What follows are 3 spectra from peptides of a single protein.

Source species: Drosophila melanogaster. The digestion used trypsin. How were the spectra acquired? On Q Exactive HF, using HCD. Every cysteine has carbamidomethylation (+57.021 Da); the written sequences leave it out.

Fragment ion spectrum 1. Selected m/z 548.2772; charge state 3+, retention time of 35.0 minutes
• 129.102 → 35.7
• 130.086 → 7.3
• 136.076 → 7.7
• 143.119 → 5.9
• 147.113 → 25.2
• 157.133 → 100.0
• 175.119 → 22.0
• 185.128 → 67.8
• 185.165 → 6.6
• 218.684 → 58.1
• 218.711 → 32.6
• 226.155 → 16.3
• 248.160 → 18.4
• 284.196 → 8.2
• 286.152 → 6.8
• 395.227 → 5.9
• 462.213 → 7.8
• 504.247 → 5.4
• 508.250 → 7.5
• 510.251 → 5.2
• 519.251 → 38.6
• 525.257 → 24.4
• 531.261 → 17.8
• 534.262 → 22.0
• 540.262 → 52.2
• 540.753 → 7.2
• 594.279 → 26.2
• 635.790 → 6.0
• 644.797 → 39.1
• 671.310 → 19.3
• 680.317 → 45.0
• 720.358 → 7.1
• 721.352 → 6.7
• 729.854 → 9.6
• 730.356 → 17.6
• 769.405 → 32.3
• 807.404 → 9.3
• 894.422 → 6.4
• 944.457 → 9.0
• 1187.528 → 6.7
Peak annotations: 147.113 y1, 248.160 y2, 395.227 y3, 720.358 y6, 807.404 y7, 944.457 y8, 508.250 y9++, 1187.528 y11, 594.279 y11++, 644.797 y12++, 680.317 y13++, 729.854 y14++, 185.128 b2, 284.196 b3, 129.102 y1-H2O, 130.086 y1-NH3, 635.790 y12-H2O++, 671.310 y13-H2O++, 157.133 a2
Putative IDs:
1. ALVATGDAHSHTSFTK, confident

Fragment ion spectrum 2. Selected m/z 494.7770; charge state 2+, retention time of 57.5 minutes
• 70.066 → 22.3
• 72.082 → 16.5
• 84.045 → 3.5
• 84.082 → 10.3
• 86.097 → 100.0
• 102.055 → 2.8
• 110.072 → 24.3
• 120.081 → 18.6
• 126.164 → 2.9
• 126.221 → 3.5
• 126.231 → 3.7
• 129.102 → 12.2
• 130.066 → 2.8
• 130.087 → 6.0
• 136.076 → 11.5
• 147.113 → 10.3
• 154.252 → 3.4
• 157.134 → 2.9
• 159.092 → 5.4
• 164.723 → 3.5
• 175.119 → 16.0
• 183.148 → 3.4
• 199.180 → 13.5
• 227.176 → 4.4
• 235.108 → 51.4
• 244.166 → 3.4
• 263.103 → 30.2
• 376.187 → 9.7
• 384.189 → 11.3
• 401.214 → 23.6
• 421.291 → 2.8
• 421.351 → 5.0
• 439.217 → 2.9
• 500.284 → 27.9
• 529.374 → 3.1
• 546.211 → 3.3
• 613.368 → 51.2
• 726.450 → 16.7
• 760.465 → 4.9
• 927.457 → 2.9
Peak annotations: 175.119 y1, 401.214 y3, 500.284 y4, 613.368 y5, 726.450 y6, 263.103 b2, 376.187 b3, 384.189 y3-NH3, 235.108 a2, 199.180 internal-IL-CO, 227.176 internal-IL, 70.066 imm(P), 72.082 imm(V), 84.045 imm(E-H2O), 86.097 imm(L/I), 102.055 imm(E), 120.081 imm(F)
Putative IDs:
1. DFILVPER, confident

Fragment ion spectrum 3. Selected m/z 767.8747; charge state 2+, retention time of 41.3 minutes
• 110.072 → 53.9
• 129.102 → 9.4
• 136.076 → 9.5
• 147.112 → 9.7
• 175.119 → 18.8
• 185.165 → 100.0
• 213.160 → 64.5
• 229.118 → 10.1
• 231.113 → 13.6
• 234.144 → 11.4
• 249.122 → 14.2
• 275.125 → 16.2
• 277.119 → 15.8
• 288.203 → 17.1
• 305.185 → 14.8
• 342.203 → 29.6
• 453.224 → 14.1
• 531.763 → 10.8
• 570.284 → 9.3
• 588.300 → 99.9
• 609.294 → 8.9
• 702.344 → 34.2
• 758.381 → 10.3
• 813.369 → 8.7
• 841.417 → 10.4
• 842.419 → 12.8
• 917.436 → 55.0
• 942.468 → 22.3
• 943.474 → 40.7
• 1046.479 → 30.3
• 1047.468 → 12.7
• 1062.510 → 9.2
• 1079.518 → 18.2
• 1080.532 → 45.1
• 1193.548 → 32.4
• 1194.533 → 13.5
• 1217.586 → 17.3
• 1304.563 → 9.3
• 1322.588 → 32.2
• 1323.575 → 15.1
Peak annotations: 147.112 y1, 234.144 y2, 305.185 y3, 588.300 y6, 702.344 y7, 917.436 y9, 1046.479 y10, 1193.548 y11, 1322.588 y12, 213.160 b2, 342.203 b3, 129.102 y1-H2O, 570.284 y6-H2O, 813.369 y8-NH3, 185.165 a2, 229.118 internal-VE, 249.122 internal-EF-CO, 277.119 internal-EF
Putative IDs:
1. IVEFESQNPGEASK, confident

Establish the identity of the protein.
Tripeptidyl-peptidase 2 (TppII, Q9V6K1).

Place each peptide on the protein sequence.
IVEFESQNPGEASK (246-259), DFILVPER (773-780), ALVATGDAHSHTSFTK (980-995).

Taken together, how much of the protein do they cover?
The coverage comes to 38 of 1441 residues, or 3%.